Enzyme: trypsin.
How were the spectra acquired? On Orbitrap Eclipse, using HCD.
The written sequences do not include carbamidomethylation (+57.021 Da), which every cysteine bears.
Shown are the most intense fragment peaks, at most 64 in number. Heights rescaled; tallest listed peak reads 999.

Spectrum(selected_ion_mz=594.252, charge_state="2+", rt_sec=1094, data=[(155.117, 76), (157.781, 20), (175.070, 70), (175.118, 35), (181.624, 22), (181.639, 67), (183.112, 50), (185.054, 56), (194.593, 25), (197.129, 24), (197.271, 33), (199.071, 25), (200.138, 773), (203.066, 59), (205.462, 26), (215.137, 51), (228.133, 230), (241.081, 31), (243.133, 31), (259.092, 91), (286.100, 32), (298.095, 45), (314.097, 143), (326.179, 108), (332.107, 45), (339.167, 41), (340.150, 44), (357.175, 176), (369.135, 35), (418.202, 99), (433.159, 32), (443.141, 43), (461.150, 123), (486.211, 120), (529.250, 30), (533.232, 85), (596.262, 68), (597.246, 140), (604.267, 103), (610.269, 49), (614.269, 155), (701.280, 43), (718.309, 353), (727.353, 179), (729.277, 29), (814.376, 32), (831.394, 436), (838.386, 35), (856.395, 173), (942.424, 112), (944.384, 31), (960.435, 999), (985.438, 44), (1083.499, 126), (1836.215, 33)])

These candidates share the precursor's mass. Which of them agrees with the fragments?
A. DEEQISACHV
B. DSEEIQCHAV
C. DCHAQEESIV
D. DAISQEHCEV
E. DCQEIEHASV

B
Tally of matched b and y ions: 2 for A, 9 for B, 0 for C, 0 for D and 0 for E.

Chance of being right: 99%
Assignments: 326.179 -> y3, 486.211 -> y4, 614.269 -> y5, 727.353 -> y6, 856.395 -> y7, 985.438 -> y8, 203.066 -> b2, 332.107 -> b3, 461.150 -> b4, 597.246 -> y5-NH3, 838.386 -> y7-H2O, 185.054 -> b2-H2O, 314.097 -> b3-H2O, 443.141 -> b4-H2O, 175.070 -> a2, 369.135 -> int CHA